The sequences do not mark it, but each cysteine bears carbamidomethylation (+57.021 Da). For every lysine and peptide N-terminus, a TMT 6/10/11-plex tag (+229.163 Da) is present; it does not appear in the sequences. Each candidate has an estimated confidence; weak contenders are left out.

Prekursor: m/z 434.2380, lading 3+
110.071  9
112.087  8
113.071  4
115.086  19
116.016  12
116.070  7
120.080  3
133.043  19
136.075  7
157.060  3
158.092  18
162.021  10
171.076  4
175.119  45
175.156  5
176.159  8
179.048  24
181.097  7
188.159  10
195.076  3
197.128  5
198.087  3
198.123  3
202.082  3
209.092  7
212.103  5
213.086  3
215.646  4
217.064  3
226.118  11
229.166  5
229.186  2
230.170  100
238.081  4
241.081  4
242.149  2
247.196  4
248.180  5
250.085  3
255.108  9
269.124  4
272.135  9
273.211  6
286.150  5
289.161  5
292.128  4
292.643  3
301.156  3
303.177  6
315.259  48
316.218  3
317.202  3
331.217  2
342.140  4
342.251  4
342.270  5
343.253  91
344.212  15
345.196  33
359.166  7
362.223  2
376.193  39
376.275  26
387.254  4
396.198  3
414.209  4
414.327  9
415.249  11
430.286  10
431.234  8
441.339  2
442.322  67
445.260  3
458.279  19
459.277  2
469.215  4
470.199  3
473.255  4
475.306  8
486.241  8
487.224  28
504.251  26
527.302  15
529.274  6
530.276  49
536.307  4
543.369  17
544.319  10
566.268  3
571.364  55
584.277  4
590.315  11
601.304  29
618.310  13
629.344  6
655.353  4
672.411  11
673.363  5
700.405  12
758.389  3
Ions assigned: imm(R-NH3) 112.087 | y(1)-NH3 158.092 | y(1) 175.119 | PQ-CO internal 198.123 | SN internal 202.082 | PQ internal 226.118 | cleaved tag 230.170 | y(2)-NH3 272.135 | y(2) 289.161 | y(5)-NH3^2 292.643 | y(5)^2 301.156 | a(1) 315.259 | b(1) 343.253 | y(3)-NH3 359.166 | y(3) 376.193 | a(2) 414.327 | b(2) 442.322 | y(4)-H2O 486.241 | y(4)-NH3 487.224 | y(4) 504.251 | a(3) 543.369 | b(3) 571.364 | y(5)-NH3 584.277 | y(5) 601.304 | a(4) 672.411 | b(4) 700.405
Matches:
#1 IVEEPQSNR	99%
Modified residues: only the fixed ones; Theoretical neutral mass: 1299.6986 Da; Mass error: -4.9 ppm; Intensity explained: 54%; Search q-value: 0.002; Taxon: Homo sapiens; Measured neutral mass: 1299.692 Da
Apparently also in the isolation window: NADVELQQR [z=3] - y(2) 303.177 | b(2) 415.249 | y(3) 431.234 | b(3) 530.276 | y(4) 544.319 | b(4) 629.344 | y(5) 673.363 | b(5) 758.389

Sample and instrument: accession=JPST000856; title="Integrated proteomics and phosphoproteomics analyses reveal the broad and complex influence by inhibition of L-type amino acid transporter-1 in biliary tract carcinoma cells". Species: Homo sapiens. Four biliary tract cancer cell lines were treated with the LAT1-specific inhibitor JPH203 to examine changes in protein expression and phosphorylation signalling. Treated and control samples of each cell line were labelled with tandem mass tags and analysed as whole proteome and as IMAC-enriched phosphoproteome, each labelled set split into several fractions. Sample conditions: strain: KKU-213; material: biliary tract cancer cells; extract: whole proteome. Peptides were produced with trypsin as the protease. MS/MS acquired on Q Exactive.